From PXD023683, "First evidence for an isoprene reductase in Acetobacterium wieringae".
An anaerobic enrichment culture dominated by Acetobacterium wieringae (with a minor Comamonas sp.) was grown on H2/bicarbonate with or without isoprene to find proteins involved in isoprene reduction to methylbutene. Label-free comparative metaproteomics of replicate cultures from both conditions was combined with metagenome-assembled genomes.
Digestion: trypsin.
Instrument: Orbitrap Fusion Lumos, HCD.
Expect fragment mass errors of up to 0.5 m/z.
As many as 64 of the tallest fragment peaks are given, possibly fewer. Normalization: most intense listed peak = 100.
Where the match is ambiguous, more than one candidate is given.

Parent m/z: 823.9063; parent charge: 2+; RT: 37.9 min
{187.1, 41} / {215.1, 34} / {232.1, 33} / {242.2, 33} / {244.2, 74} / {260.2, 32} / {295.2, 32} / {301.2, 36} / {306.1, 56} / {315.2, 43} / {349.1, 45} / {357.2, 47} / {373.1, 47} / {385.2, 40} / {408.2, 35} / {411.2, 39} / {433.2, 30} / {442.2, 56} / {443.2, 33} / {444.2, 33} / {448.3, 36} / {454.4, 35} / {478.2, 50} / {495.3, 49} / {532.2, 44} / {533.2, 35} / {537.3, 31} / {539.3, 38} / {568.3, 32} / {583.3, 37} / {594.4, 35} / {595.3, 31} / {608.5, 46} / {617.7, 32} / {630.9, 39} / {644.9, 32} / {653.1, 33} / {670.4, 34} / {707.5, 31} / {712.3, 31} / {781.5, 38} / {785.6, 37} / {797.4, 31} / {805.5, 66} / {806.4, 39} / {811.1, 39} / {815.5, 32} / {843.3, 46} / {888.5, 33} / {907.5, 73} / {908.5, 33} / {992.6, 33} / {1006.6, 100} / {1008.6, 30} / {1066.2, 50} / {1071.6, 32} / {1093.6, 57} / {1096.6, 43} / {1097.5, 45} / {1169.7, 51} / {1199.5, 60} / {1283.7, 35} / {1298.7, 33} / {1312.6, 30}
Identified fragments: y(3)+ +FNK at 408.2, y(4)+ +S at 495.3, y(5)+ +V at 594.4, y(6)+ +L at 707.5, y(8)+ +EA at 907.5, y(8)++ at 454.4, y(9)+ +V at 1006.6, y(10)+ +Y at 1169.7, y(11)+ +E at 1298.7, b(3)+ +YGQ at 349.1, b(4)+ +E at 478.2, y(8)+ iso1 at 908.5
Candidates: {"YGQEYVEALVSFNK": "99%"}
Modifications: none; Formula: C76H111N17O24; Monoisotopic mass: 1645.7988 Da; Precursor error: -0.4 ppm; Bond coverage: 8 of 13; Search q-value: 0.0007; Observed mass: 1645.798 Da